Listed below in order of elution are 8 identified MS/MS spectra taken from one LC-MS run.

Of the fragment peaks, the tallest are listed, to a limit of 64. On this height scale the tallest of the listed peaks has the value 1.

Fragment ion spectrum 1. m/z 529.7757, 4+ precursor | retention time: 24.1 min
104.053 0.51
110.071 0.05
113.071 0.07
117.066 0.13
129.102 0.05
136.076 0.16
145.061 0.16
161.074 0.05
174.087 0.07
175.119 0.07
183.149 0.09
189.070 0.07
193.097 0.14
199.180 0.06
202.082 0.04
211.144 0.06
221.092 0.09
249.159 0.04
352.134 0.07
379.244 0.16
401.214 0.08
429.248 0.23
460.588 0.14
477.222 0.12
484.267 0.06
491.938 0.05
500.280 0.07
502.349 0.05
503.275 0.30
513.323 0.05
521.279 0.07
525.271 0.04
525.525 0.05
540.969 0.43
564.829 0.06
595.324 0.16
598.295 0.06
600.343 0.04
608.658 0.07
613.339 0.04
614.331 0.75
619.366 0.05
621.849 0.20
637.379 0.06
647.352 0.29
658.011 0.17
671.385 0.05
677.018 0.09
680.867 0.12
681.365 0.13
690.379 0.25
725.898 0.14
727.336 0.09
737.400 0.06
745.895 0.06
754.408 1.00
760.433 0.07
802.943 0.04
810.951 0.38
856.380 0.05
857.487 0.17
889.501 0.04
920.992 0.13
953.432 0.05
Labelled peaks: y13++ at 754.408 | y16+++ at 614.331 | immonium M at 104.053 | y14+++ at 540.969 | y14++ at 810.951 | y13+++ at 503.275 | y11++ at 690.379 | y10++ at 621.849 | y17+++ at 658.011 | b2 at 145.061 | y15+++ at 595.324 | y6++ at 379.244 | immonium Y at 136.076 | int GY-CO at 193.097 | y11+++ at 460.588 | y12++ at 725.898 | a2 at 117.066 | y16++ at 920.992 | int GY at 221.092 | y18+++ at 677.018 | y1 at 175.119 | int MGY at 352.134 | int GM at 189.070 | y9++ at 564.829 | y13-NH3++ at 745.895 | y12+++ at 484.267 | int GM-CO at 161.074 | immonium H at 110.071 | b9-H2O at 856.380 | precursor-H2O++++ isotope at 525.525 | y10-NH3++ at 613.339 | precursor-H2O++++ at 525.271
Peptide: SGMGYLGAHNLEELRNKAR - confident, 99%
Apparently also in the isolation window: KRPAPSPEEFFER (3+), giving y4 at 598.295 | b6 at 637.379 | y5 at 727.336 | y7 at 953.432

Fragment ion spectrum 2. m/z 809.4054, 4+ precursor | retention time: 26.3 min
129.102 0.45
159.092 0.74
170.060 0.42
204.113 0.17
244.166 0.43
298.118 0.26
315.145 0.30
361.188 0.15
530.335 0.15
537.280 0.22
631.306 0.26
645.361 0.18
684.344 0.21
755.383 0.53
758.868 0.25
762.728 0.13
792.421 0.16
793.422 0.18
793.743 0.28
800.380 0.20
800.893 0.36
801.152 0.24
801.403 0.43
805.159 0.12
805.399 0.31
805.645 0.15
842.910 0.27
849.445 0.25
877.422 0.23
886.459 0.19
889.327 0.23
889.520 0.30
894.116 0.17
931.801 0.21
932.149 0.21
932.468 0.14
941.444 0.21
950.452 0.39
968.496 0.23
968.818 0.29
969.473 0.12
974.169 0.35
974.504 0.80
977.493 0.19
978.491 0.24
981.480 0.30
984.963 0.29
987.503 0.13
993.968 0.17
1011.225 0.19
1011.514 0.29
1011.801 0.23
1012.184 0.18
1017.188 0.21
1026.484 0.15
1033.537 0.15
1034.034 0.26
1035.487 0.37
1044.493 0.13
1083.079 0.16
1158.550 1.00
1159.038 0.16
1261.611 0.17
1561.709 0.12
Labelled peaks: y25+++ isotope at 974.504 | immonium W at 159.092 | y1-H2O at 129.102 | y2 at 244.166 | y25+++ at 974.169 | b2 at 315.145 | y12++ at 631.306 | b2-NH3 at 298.118 | y8 at 849.445 | y9 at 978.491 | y6 at 645.361 | y21+++ at 793.422 | y12 at 1261.611 | y7 at 792.421 | y5 at 530.335 | y17++ at 932.468 | b15++ at 987.503 | precursor-NH3++++ at 805.159
Peptide: WQQIWDERKTFKVNNPGEEGFDASKPK - probable, 90%

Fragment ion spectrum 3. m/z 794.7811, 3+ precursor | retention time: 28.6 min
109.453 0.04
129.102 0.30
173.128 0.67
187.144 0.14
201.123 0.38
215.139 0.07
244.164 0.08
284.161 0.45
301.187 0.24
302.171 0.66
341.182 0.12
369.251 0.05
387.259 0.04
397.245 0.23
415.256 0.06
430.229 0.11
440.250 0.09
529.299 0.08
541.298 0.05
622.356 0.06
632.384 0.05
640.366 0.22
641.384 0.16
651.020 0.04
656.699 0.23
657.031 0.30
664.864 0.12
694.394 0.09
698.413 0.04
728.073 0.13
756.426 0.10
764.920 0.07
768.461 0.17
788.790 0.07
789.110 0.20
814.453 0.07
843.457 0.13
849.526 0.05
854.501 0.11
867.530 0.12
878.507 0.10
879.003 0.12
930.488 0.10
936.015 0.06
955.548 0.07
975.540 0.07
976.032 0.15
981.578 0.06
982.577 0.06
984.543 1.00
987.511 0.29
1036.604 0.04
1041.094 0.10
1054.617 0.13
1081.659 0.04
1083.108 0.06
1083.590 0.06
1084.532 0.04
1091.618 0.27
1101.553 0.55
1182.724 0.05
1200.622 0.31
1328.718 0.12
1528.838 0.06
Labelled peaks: y19++ at 984.543 | a2 at 173.128 | b3 at 302.171 | y11 at 1101.553 | b3-H2O at 284.161 | b2 at 201.123 | y12 at 1200.622 | y1-H2O at 129.102 | y10 at 987.511 | y21++ at 1091.618 | y3 at 301.187 | b4-H2O at 397.245 | int PDKVTV at 640.366 | precursor-NH3+++ at 789.110 | y19-NH3++ at 976.032 | int IT-CO at 187.144 | b10 at 1054.617 | y8 at 843.457 | y21+++ at 728.073 | int PDK at 341.182 | y17++ isotope at 879.003 | y13 at 1328.718 | y13++ at 664.864 | b8 at 854.501 | y4 at 430.229 | y20++ at 1041.094 | y17++ at 878.507 | y9 at 930.488 | y7 at 756.426 | int PDKV at 440.250 | y20+++ at 694.394 | y5 at 529.299 | y2 at 244.164 | y19-H2O++ at 975.540 | y16++ at 814.453 | y15++ at 764.920 | int IT at 215.139 | b9 at 955.548 | y18++ at 936.015 | b4 at 415.256 | y15 at 1528.838 | int PDKVT at 541.298 | b12-H2O++ at 632.384 | b10-H2O at 1036.604 | a4 at 387.259 | y11-NH3 at 1084.532 | b13++ at 698.413
Peptide: SITLPDKVTVKVNGSSVQVEGPK - confident, 99%

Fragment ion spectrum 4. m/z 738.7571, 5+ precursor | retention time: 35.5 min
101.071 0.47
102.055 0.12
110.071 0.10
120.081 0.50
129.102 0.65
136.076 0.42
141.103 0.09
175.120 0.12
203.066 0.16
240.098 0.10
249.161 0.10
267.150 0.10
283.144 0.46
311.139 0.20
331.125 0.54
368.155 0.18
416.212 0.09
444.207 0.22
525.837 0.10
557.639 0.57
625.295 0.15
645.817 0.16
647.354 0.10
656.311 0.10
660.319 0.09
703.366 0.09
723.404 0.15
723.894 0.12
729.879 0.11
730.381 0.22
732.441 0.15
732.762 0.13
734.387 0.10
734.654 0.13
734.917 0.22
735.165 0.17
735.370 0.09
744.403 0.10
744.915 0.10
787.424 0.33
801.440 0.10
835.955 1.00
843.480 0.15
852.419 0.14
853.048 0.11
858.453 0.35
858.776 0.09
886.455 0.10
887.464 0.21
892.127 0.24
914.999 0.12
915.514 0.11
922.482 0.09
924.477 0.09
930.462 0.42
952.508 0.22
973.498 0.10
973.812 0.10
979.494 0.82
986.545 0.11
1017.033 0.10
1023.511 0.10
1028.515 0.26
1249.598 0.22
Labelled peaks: y15++ at 835.955 | y26+++ at 979.494 | y15+++ at 557.639 | b3 at 331.125 | immonium F at 120.081 | immonium Q at 101.071 | int YF-CO at 283.144 | immonium Y at 136.076 | y25+++ at 930.462 | y14++ at 787.424 | y27+++ at 1028.515 | y24+++ at 892.127 | b4 at 444.207 | y16++ at 887.464 | int YF at 311.139 | precursor-H2O^5 at 735.165 | b2 at 203.066 | y12++ at 723.404 | immonium E at 102.055 | y1 at 175.120 | b12-H2O++ at 735.370 | a4 at 416.212
Peptide: SDQIYFFDTTLRDGEQCPGASMNLREKLEVAR - probable, 90%

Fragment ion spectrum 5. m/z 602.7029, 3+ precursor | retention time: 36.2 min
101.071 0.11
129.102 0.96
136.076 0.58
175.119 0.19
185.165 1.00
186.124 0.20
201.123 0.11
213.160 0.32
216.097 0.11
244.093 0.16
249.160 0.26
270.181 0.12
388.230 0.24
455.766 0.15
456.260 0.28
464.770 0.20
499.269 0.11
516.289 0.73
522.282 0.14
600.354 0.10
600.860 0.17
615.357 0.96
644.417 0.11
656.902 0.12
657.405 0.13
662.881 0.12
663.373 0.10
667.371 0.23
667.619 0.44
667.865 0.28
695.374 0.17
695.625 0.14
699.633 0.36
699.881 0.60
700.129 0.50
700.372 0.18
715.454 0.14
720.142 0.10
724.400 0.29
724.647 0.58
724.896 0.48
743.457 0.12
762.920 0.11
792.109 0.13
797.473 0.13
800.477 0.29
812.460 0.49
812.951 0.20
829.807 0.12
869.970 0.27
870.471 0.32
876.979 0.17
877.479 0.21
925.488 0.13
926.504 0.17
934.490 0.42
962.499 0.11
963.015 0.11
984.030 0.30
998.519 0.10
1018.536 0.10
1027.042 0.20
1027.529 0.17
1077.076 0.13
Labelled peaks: a2 at 185.165 | y8 at 812.460 | b2 at 213.160 | y1 at 175.119 | y16++ at 797.473 | y13++ at 662.881 | b3 at 270.181
Peptide: VIGLVALAEKPGLGEALR - probable, 90%
Apparently also in the isolation window: IVEPERTILFRVPWIDDQGKVQVNR (5+), giving y3 at 388.230 | y4 at 516.289 | y5 at 615.357 | b6 at 724.400 | y6 at 743.457 | y7 at 800.477

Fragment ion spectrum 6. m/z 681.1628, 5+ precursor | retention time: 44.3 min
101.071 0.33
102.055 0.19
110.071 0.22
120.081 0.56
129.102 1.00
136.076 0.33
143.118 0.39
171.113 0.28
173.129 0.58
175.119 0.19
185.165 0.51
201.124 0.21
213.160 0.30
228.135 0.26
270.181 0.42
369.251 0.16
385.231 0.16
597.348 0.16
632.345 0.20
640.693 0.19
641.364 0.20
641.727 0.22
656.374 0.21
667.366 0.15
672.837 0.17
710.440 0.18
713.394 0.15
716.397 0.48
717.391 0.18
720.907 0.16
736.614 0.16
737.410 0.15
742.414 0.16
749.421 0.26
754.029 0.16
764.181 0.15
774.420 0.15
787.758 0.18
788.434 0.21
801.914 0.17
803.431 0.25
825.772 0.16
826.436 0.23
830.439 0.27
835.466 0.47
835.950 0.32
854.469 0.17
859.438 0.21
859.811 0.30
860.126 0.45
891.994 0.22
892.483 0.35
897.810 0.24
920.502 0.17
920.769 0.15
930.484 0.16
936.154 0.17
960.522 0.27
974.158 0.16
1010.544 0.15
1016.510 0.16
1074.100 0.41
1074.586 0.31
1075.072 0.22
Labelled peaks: immonium F at 120.081 | a2 at 185.165 | y19+++ at 716.397 | y14++ at 835.466 | b3 at 270.181 | y19++ at 1074.100 | b2 at 213.160 | y16++ at 960.522 | int VGA at 228.135 | y20+++ at 749.421 | y24+++ at 897.810 | b8 at 826.436 | immonium H at 110.071 | y15++ at 891.994 | y10++ at 632.345 | immonium E at 102.055 | y1 at 175.119 | y16+++ at 640.693 | y21+++ at 787.758 | y25+++ at 936.154 | b4 at 369.251 | y22+++ at 825.772 | y26+++ at 974.158
Peptide: VLGVINDDTNDVGAVHLGIVHLFELDTDRVR - confident, 99%

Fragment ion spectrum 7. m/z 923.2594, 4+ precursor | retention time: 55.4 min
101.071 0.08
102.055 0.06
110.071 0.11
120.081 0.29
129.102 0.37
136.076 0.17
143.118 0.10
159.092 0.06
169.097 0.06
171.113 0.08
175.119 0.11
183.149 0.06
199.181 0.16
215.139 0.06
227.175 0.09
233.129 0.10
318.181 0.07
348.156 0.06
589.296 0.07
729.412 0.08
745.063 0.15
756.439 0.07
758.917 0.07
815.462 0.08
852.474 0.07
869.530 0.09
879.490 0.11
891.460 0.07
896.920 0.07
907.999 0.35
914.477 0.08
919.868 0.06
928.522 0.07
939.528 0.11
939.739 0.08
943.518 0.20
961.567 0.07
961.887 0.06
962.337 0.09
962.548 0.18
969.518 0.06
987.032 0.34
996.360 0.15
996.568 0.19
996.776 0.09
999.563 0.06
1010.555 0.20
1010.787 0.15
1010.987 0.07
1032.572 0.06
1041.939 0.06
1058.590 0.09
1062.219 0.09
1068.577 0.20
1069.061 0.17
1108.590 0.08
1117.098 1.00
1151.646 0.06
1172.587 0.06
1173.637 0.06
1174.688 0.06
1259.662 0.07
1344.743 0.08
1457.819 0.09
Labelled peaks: y21++ at 1117.098 | y17++ at 907.999 | y19++ at 987.032 | immonium F at 120.081 | y18++ at 943.518 | y20++ at 1068.577 | y9-H2O at 996.568 | immonium Y at 136.076 | int IL-CO at 199.181 | y21+++ at 745.063 | y1 at 175.119 | y16++ at 879.490 | a2 at 143.118 | b14 at 1457.819 | int IL at 227.175 | b2 at 171.113 | y14++ at 815.462 | b14++ at 729.412 | b13 at 1344.743 | y21-NH3++ at 1108.590 | immonium Q at 101.071 | b3 at 318.181 | y13++ at 758.917 | b6 at 589.296 | immonium E at 102.055 | int FAE at 348.156 | int AP at 169.097 | y22++ at 1173.637
Peptide: GLFAEAPVKFLGNLPYSAGGAILQNFLSRPSAVER - probable, 90%

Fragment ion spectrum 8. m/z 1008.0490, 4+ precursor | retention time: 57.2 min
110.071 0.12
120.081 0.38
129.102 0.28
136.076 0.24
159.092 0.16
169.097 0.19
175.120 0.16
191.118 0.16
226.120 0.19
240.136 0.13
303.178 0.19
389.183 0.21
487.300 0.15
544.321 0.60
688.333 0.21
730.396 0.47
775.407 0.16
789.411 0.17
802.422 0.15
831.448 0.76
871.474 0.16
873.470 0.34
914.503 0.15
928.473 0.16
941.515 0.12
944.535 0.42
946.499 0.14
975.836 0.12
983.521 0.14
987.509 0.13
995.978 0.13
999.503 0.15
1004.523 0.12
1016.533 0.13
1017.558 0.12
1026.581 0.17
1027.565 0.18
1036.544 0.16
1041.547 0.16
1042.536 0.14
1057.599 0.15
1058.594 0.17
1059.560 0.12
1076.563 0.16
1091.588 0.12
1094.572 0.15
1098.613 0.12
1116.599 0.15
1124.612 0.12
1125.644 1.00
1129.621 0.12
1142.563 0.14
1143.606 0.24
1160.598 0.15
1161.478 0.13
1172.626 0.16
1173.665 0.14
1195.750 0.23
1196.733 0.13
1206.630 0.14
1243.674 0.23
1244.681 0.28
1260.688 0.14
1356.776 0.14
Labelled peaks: b11 at 1125.644 | y8 at 831.448 | y6 at 544.321 | y7 at 730.396 | y9 at 944.535 | immonium F at 120.081 | y12 isotope at 1244.681 | immonium Y at 136.076 | y12 at 1243.674 | int PQY at 389.183 | int PQYIAD at 688.333 | int PQ at 226.120 | y3 at 303.178 | int PA at 169.097 | b10 at 1026.581 | b16-NH3++ at 789.411 | y10 isotope at 1058.594 | immonium W at 159.092 | y1 at 175.120 | b17++ at 871.474 | y11 at 1172.626 | y5 at 487.300 | y17-H2O++ at 914.503 | y10 at 1057.599 | y13 at 1356.776 | int PAA at 240.136
Peptide: GLLLRLGDMGVPAATEFLDTITPQYIADLITWGAIGAR - probable, 90%

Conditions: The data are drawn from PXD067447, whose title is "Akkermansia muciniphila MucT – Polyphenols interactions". Sample source (organism): Akkermansia muciniphila ATCC BAA-835. Protease: trypsin. Acquisition details: instrument Orbitrap Exploris 480, fragmentation HCD.